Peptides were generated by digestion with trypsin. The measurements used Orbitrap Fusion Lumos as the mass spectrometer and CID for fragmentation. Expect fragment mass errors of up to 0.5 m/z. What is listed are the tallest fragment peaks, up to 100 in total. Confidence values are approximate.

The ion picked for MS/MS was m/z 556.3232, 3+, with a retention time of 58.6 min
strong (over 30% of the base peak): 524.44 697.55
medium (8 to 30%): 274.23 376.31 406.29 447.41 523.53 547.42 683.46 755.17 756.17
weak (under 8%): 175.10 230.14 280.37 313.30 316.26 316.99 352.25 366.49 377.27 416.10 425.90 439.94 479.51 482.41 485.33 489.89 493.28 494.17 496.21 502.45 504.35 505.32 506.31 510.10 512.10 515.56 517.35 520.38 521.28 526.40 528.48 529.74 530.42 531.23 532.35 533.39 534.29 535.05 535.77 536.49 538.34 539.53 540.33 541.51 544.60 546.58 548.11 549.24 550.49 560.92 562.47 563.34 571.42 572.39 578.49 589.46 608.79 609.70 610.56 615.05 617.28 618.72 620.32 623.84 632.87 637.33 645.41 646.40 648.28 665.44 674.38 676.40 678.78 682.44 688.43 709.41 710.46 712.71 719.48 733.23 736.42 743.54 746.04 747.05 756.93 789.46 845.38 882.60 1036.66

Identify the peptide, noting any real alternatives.
(tmt)-K(tmt)GSFLEGSEVR, 0.99

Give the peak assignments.
y1 = 175.10, y2 = 274.23, y5 = 547.42, b6++ = 560.92, b7++ = 589.46, b8++ = 632.87, y6 = 676.40, b9++ = 697.55, b10++ = 747.05

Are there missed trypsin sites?
Yes, 1: after K1.